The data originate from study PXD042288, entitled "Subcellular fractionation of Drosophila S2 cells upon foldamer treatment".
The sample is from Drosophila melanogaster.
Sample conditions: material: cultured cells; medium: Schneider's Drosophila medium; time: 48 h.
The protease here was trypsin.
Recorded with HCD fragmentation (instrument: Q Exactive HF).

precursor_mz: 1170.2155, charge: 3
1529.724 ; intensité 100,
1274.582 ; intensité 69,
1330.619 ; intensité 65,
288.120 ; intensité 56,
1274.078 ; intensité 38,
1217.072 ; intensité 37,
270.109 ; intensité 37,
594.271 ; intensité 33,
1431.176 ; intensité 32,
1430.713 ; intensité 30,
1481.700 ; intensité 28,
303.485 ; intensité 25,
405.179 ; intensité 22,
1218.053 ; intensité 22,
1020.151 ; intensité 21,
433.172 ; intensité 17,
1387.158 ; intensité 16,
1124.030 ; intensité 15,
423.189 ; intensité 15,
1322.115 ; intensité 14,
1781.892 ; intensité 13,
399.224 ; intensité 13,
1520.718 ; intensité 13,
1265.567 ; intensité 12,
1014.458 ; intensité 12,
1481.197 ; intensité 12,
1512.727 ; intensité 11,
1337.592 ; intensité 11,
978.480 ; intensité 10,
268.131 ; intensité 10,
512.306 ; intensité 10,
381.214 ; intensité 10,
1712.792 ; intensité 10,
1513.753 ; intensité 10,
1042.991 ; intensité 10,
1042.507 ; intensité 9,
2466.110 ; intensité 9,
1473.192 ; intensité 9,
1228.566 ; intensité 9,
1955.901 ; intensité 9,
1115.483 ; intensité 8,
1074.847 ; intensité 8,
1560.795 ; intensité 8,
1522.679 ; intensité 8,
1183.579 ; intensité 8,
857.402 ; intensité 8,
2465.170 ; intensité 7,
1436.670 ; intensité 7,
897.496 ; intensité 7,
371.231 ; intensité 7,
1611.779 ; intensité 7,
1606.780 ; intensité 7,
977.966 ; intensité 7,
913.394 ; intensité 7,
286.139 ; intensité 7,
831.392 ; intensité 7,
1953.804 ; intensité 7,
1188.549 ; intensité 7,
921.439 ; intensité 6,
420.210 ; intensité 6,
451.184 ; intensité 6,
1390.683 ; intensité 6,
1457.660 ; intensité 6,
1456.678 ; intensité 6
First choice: ADTYPTSILNGEYEIENVRDLTTGFDSSTGDK
Conf.: 0.99
Runners-up: nothing close
Modified residues: none | Share of listed intensity explained: 65% | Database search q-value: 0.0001 | Protein match: AT28824p (Pgm2a, Q86NU8) | Position in protein: 531-562 | Protein's organism: Drosophila melanogaster
Peaks accounted for:
1529.724 ; intensité 100 "y28++",
1274.582 ; intensité 69 "y23++ M+1",
1330.619 ; intensité 65 "y24++",
288.120 ; intensité 56 "b3",
1274.078 ; intensité 38 "y23++",
1217.072 ; intensité 37 "y22++",
270.109 ; intensité 37 "b3-H2O",
594.271 ; intensité 33 "y6",
1431.176 ; intensité 32 "none",
1430.713 ; intensité 30 "none",
1481.700 ; intensité 28 "y14-H2O",
303.485 ; intensité 25 "none",
405.179 ; intensité 22 "none",
1218.053 ; intensité 22 "none",
1020.151 ; intensité 21 "none",
433.172 ; intensité 17 "b4-H2O",
1387.158 ; intensité 16 "y25++",
1124.030 ; intensité 15 "y20++",
423.189 ; intensité 15 "a4",
1322.115 ; intensité 14 "y24-NH3++",
1781.892 ; intensité 13 "none",
399.224 ; intensité 13 "int. PTSI",
1520.718 ; intensité 13 "y28-H2O++",
1265.567 ; intensité 12 "y23-NH3++",
1014.458 ; intensité 12 "none",
1481.197 ; intensité 12 "y27++",
1512.727 ; intensité 11 "none",
1337.592 ; intensité 11 "none",
978.480 ; intensité 10 "none",
268.131 ; intensité 10 "int. PTS-H2O",
512.306 ; intensité 10 "int. PTSIL",
381.214 ; intensité 10 "none",
1712.792 ; intensité 10 "y16",
1513.753 ; intensité 10 "none",
1042.991 ; intensité 10 "none",
1042.507 ; intensité 9 "y19++",
2466.110 ; intensité 9 "none",
1473.192 ; intensité 9 "none",
1228.566 ; intensité 9 "y12",
1955.901 ; intensité 9 "none",
1115.483 ; intensité 8 "y11",
1074.847 ; intensité 8 "none",
1560.795 ; intensité 8 "none",
1522.679 ; intensité 8 "none",
1183.579 ; intensité 8 "none",
857.402 ; intensité 8 "none",
2465.170 ; intensité 7 "none",
1436.670 ; intensité 7 "none",
897.496 ; intensité 7 "none",
371.231 ; intensité 7 "none",
1611.779 ; intensité 7 "none",
1606.780 ; intensité 7 "none",
977.966 ; intensité 7 "y18++",
913.394 ; intensité 7 "y9",
286.139 ; intensité 7 "int. PTS",
831.392 ; intensité 7 "b8-H2O",
1953.804 ; intensité 7 "none",
1188.549 ; intensité 7 "y21++",
921.439 ; intensité 6 "y17++",
420.210 ; intensité 6 "y4",
451.184 ; intensité 6 "b4",
1390.683 ; intensité 6 "none",
1457.660 ; intensité 6 "none",
1456.678 ; intensité 6 "none"